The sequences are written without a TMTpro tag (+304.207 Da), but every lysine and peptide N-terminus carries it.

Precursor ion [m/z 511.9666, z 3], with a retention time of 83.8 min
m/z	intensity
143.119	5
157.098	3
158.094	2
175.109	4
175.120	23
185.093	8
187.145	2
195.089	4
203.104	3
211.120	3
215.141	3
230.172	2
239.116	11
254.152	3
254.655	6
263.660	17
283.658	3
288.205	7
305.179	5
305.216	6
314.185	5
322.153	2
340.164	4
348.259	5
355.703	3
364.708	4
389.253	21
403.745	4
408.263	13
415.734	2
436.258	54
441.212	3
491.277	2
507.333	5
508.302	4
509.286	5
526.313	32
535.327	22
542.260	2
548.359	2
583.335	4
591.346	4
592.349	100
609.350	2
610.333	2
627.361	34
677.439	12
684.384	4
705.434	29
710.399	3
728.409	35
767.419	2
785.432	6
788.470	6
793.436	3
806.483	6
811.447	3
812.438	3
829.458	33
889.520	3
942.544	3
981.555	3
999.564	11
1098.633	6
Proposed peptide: MVGLTTTHTLR - high, 99%
Calculated mass: 1532.8669 Da; Mass error: +7.2 ppm; Explained intensity: 91%; Bond coverage: 10 of 10; Protein's organism: Mus musculus; Precursor neutral mass: 1532.878 Da
Fragment assignments: 175.120 y1, 288.205 y2, 389.253 y3, 526.313 y4, 263.660 y4++, 627.361 y5, 314.185 y5++, 728.409 y6, 364.708 y6++, 829.458 y7, 942.544 y8, 999.564 y9, 1098.633 y10, 436.258 b1, 535.327 b2, 592.349 b3, 705.434 b4, 806.483 b5, 158.094 y1-NH3, 508.302 y4-H2O, 509.286 y4-NH3, 254.655 y4-H2O++, 609.350 y5-H2O, 610.333 y5-NH3, 305.179 y5-H2O++, 710.399 y6-H2O, 355.703 y6-H2O++, 811.447 y7-H2O, 812.438 y7-NH3, 981.555 y9-H2O, 491.277 y9-H2O++, 788.470 b5-H2O, 889.520 b6-H2O, 408.263 a1, 507.333 a2, 677.439 a4, 157.098 VG internal, 175.109 TT-CO internal, 185.093 TT-H2O internal, 187.145 LT-CO internal, 203.104 TT internal, 211.120 TH-CO internal, 215.141 LT internal, 239.116 TH internal, 322.153 TTH-H2O internal, 340.164 TTH internal, 441.212 TTTH internal, 305.216 cleaved tag

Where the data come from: The biological source of the sample is Mus musculus. Recorded for this sample: run type: fraction series; material: hippocampus; fraction: 7. Digestion: trypsin. The fragmentation method was HCD, and the measurements were made on Orbitrap Exploris 480.